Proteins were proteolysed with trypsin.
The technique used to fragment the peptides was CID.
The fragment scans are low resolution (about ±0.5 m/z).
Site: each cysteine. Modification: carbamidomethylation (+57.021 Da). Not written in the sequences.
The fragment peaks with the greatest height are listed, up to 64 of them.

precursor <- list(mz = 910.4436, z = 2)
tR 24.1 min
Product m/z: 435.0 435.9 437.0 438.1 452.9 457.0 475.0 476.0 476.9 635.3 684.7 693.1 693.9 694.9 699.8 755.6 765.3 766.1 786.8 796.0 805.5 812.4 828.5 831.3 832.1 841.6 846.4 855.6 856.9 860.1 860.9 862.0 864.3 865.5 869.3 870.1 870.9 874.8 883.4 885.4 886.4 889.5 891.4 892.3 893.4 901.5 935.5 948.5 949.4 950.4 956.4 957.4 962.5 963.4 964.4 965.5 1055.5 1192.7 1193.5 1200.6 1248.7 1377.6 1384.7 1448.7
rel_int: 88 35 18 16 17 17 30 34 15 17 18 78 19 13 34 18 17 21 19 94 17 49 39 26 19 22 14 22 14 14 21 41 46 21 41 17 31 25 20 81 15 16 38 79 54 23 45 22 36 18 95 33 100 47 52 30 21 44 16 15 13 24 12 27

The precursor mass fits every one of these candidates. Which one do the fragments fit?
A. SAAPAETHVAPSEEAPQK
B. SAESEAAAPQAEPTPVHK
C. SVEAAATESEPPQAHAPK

Answer: A (SAAPAETHVAPSEEAPQK). The counts of b and y ions that match are 12 for A, 1 for B and 1 for C.

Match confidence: 99%
Fragment assignments:
885.4 → y8
956.4 → y9 +A
1055.5 → y10 +V
1192.7 → y11 +H
796.0 → y15++
831.3 → y16++ +A
765.3 → b8
864.3 → b9 +V
935.5 → b10 +A
1248.7 → b13 +PSE
1377.6 → b14 +E
1448.7 → b15 +A
846.4 → b9-H2O
901.5 → prec-H2O++
865.5 → b9 iso1
886.4 → y8 iso1
957.4 → y9 iso1